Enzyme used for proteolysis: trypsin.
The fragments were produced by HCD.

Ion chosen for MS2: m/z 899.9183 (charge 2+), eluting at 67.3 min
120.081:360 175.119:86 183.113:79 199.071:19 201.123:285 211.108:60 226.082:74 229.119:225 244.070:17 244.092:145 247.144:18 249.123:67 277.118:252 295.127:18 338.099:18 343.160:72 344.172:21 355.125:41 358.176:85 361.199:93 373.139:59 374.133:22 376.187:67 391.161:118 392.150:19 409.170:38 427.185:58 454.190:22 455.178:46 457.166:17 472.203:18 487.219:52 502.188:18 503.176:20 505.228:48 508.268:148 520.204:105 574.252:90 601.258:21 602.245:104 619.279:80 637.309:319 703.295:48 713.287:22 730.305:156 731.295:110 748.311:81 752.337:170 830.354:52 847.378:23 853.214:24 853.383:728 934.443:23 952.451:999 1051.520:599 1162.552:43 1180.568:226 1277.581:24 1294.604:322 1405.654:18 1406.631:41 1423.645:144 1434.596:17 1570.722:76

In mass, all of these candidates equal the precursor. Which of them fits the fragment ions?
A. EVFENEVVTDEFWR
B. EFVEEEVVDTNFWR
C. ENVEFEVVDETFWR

A fits best. Count the b and y ions that match: 18 for A, 8 for B and 13 for C.

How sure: 99%
Fragment annotation:
imm. F 120.081
y1 175.119
a2 201.123
b2-H2O 211.108
EN-H2O internal 226.082
b2 229.119
EN internal 244.092
VF internal 247.144
FE-CO internal 249.123
FE internal 277.118
NEV internal 343.160
y2-NH3 344.172
b3-H2O 358.176
y2 361.199
b3 376.187
FEN internal 391.161
ENEV internal 472.203
b4-H2O 487.219
b4 505.228
y3 508.268
FENE internal 520.204
b5-H2O 601.258
b5-NH3 602.245
b5 619.279
y4 637.309
b6-H2O 730.305
b6-NH3 731.295
b6 748.311
y5 752.337
b7-NH3 830.354
b7 847.378
y6 853.383
y7-H2O 934.443
y7 952.451
y8 1051.520
y9-H2O 1162.552
y9 1180.568
y10-NH3 1277.581
y10 1294.604
y11-H2O 1405.654
y11-NH3 1406.631
y11 1423.645
y12 1570.722